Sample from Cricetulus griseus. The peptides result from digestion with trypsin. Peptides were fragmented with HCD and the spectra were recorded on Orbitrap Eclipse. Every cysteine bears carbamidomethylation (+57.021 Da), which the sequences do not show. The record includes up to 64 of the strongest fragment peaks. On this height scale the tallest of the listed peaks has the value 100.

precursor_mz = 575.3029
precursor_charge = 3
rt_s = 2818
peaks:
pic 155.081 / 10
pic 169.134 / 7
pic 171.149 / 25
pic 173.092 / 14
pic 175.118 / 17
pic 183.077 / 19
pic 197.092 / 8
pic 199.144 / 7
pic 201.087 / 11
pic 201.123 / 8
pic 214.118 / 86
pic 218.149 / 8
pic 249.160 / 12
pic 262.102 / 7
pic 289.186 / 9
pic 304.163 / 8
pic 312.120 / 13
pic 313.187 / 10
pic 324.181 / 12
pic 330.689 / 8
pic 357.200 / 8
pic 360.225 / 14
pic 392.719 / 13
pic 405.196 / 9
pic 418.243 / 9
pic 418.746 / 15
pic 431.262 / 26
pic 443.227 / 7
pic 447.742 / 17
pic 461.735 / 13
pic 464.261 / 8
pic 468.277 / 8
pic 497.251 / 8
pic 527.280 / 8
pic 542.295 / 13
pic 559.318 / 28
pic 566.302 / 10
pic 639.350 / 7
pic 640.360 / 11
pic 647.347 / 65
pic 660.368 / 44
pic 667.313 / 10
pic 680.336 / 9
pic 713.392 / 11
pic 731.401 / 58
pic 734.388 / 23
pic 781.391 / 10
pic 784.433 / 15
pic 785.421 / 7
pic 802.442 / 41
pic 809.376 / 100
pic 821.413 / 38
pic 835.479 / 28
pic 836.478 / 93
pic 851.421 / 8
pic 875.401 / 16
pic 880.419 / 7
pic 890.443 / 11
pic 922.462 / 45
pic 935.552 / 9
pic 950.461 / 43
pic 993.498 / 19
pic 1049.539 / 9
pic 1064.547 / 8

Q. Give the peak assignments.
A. y2 +AK at 218.149, y3 +A at 289.186, y4 +A at 360.225, y5 +A at 431.262, y6 +Q at 559.318, y7 +T at 660.368, y7++ at 330.689, y8 +A at 731.401, y9 +A at 802.442, b5 at 464.261, b7 +SE at 680.336, b8 +E at 809.376, b8++ at 405.196, b9 +I at 922.462, b9++ at 461.735, b10 +A at 993.498, b10++ at 497.251, b11 +A at 1064.547, y2-NH3 at 201.123, y6-NH3 at 542.295, y8-H2O at 713.392, y8-H2O++ at 357.200, y9-H2O at 784.433, y9-NH3 at 785.421, y9-H2O++ at 392.719, internal AT-H2O at 155.081, internal AT at 173.092, internal AAA at 214.118

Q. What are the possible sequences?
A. AALAHSEEIAATQAAAAK - almost certain

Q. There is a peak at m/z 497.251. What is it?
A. m/z 497.251 corresponds to b10++, i.e. the first 10 residues (AALAHSEEIA), charge 2+.

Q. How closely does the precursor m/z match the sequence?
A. Calculation gives m/z 575.3040, hence an error of -1.8 ppm.

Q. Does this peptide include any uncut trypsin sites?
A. None.

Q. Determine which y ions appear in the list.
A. y2, y3, y4, y5, y6, y7, y8 and y9.